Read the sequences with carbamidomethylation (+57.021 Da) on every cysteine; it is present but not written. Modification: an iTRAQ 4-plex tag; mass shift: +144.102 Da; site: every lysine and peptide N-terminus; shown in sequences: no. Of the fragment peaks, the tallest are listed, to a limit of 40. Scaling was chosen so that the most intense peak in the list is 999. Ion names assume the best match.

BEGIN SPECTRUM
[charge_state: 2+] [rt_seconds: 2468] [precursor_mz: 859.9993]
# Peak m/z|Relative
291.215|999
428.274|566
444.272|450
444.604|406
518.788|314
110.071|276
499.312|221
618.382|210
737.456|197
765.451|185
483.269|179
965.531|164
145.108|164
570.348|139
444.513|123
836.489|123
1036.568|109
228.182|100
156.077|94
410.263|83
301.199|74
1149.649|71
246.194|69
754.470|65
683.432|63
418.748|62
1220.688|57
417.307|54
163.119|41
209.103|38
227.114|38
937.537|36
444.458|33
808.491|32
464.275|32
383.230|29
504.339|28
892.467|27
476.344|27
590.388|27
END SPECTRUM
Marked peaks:
mz,ion
291.215,y1
428.274,y2
499.312,y3
570.348,y4
683.432,y5
754.470,y6
417.307,b1
504.339,b2
618.382,b3
765.451,b4
836.489,b5
965.531,b6
483.269,b6(2+)
1036.568,b7
518.788,b7(2+)
1149.649,b8
1220.688,b9
410.263,y2-H2O
476.344,a2
590.388,a3
737.456,a4
808.491,a5
937.537,a6
209.103,internal AH
110.071,immonium H
145.108,intact tag
Peptide: KSNFAEALAAHK (confidence 99%)
PTMs: only the fixed ones; Bond coverage: 11 of 11; Taxon: Homo sapiens; Stretches of unproven order: none

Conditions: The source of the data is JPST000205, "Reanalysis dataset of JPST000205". The sample was obtained from Homo sapiens. Quantitative proteomics comparing a metastatic clone of the colorectal cancer cell line HCT116 with its non-metastatic parent clone. Samples were iTRAQ 4-plex labelled (metastatic: 116/117. Experimental condition: strain: HCT116; material: cells; health: colorectal cancer; itraq mix: metastatic clone (116, 117) vs non-metastatic parent clone (114, 115). The peptides result from digestion with trypsin. The mass spectrometer was LTQ Orbitrap Velos.